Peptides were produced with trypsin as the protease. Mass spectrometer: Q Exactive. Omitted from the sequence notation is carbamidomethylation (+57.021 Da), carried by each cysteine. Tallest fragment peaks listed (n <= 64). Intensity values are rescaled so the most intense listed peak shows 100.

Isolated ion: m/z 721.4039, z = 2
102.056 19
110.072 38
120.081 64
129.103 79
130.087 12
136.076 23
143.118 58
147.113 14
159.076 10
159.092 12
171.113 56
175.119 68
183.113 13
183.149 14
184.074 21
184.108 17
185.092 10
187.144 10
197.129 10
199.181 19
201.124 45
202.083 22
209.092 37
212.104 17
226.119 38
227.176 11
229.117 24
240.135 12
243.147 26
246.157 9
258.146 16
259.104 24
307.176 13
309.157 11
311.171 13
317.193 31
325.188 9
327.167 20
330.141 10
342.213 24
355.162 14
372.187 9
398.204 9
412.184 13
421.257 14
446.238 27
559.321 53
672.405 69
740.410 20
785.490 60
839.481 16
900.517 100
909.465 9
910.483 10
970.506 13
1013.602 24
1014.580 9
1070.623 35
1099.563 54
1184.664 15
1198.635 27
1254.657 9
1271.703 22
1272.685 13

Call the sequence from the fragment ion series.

A neutral mass of 1440.793 Da follows from the precursor at m/z 721.4039 with charge 2+.

y ions: C-terminus first, starting mass water plus a proton (19.018):
y1 175.119: +156.101 = R
y2 246.157: +71.038 = A
y3 317.193: +71.036 = A
y4 446.238: +129.045 = E
y5 559.321: +113.083 = L/I
y6 672.405: +113.084 = L/I
y7 785.490: +113.085 = L/I
y8 900.517: +115.027 = D
y9 1013.602: +113.085 = L/I
y10 1070.623: +57.021 = G
y11 1184.664: +114.041 = N
y12 1271.703: +87.039 = S
Delta (MH+ - last y): 170.10 = a gap that fits A + V, or G + L/I (order open)

Reading from the N-terminal end, the b series starts at a proton (1.007):
b2 171.113: +170.106 = a gap that fits A + V, or G + L/I (order open)
b3 258.146: +87.033 = S
b4 372.187: +114.041 = N

So far the sequence reads <gap 170.106>SNGLDLLLEAAR, with masses in place of the unread parts. I and L are not distinguished.

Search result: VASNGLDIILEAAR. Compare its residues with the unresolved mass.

Gap 170.106 -> VA (170.106)
Peptide mass: 1440.794 Da (calculated).

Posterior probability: 99%
Assigned peaks: 900.52: y8 | 672.41: y6 | 175.12: y1 | 785.49: y7 | 143.12: a2 | 171.11: b2 | 559.32: y5 | 201.12: internal LD-CO | 1070.62: y10 | 317.19: y3 | 446.24: y4 | 229.12: internal LD | 1013.60: y9 | 259.10: internal SNG | 1271.70: y12 | 202.08: internal SN | 184.07: internal SN-H2O | 102.06: Imm-E | 199.18: internal II-CO | 258.15: b3 | 1184.66: y11 | 355.16: b4-NH3 | 412.18: b5-NH3 | 240.14: b3-H2O | 227.18: internal II | 159.08: internal AS | 330.14: internal ASNG | 246.16: y2 | 372.19: b4